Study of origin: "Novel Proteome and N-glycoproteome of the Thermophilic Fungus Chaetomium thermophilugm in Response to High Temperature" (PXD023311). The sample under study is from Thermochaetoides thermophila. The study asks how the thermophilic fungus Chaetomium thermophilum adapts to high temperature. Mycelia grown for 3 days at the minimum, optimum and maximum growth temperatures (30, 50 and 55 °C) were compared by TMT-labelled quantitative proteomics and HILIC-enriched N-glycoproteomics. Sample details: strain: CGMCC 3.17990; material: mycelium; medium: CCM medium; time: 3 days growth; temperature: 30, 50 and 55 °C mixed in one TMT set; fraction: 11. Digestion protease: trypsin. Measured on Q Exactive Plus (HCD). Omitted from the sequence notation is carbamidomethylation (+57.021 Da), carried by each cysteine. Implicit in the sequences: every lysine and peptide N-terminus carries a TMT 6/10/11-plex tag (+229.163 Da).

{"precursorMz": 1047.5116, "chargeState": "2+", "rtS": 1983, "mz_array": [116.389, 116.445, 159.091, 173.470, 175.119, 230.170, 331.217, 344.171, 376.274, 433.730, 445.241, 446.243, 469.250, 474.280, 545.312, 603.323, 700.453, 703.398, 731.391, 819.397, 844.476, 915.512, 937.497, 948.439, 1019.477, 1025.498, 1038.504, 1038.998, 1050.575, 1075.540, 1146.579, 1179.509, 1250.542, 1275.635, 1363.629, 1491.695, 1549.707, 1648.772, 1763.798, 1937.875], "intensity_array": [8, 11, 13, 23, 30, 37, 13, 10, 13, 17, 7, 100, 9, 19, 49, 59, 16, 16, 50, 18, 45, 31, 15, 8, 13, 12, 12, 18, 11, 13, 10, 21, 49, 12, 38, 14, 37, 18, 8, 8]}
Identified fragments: y1+ = 175.119; y3+ = 474.280; y4+ = 603.323; y6+ = 819.397; y7+ = 948.439; y8+ = 1019.477; y9+ = 1179.509; y10+ = 1250.542; y11+ = 1363.629; y12+ = 1549.707; y13+ = 1648.772; y14+ = 1763.798; b1+ = 331.217; b2+ = 446.243; b3+ = 545.312; b4+ = 731.391; b5+ = 844.476; b6+ = 915.512; b7+ = 1075.540; b8+ = 1146.579; b11+ = 1491.695; y2-NH3+ = 344.171; a4+ = 703.398; parent-H2O++ = 1038.504; parent-NH3++ = 1038.998; W immonium = 159.091; tag ion = 230.170
ID: TDVWLACAETDELWR 99%
Modifications: only the fixed ones
Error: -0.2 ppm
Protein: Glucosidase 2 subunit beta (CTHT_0046400, G0S9M2)
Protein positions: 515-529
Organism: Chaetomium thermophilum
Neutral mass: 2093.009 Da
Order not fixed by the main ion series: T10-D11, L13-W14